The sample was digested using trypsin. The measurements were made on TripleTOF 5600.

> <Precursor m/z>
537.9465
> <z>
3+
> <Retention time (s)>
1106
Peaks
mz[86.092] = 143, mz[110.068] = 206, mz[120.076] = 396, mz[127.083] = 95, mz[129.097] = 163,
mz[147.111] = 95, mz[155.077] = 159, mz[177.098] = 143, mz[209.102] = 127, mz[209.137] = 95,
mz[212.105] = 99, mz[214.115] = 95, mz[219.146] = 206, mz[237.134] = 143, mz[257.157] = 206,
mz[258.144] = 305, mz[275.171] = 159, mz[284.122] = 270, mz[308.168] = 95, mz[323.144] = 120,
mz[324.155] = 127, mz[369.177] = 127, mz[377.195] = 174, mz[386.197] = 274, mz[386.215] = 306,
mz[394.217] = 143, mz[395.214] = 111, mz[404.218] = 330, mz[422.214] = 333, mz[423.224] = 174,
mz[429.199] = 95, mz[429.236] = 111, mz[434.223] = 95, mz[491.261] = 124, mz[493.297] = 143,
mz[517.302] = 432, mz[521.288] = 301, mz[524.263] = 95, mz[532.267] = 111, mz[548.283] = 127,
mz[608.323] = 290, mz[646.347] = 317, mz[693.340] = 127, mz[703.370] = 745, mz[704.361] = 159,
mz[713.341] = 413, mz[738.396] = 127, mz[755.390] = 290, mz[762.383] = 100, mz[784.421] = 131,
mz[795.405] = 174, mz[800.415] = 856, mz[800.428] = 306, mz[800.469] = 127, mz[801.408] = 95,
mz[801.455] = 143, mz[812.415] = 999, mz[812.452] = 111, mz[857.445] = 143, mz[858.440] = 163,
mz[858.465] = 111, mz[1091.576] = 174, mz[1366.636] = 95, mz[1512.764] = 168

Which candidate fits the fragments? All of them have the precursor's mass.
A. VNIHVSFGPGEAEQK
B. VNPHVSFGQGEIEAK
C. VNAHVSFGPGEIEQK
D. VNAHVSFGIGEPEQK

Option: C; peptide: VNAHVSFGPGEIEQK. Ion types: b and y; matched: 5 for A, 4 for B, 16 for C and 14 for D.

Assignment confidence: 0.99
Assigned peaks:
m/z 147.111: y1
m/z 209.102: AH internal
m/z 212.105: GPG internal
m/z 237.134: HV internal
m/z 257.157: a3
m/z 258.144: y2-NH3
m/z 275.171: y2
m/z 284.122: PGE internal
m/z 323.144: NAH internal
m/z 386.215: y3-H2O
m/z 394.217: a4
m/z 395.214: AHVS internal
m/z 404.218: y3
m/z 422.214: b4
m/z 423.224: b4 13C
m/z 429.199: GEIE internal
m/z 429.236: y8 2+
m/z 493.297: a5
m/z 517.302: y4
m/z 521.288: b5
m/z 532.267: p-NH3 3+
m/z 548.283: b11 2+
m/z 608.323: b6
m/z 646.347: y5
m/z 703.370: y6
m/z 755.390: b7
m/z 784.421: a8
m/z 800.415: y7
m/z 801.408: y7 13C
m/z 812.415: b8
m/z 857.445: y8
m/z 1512.764: y14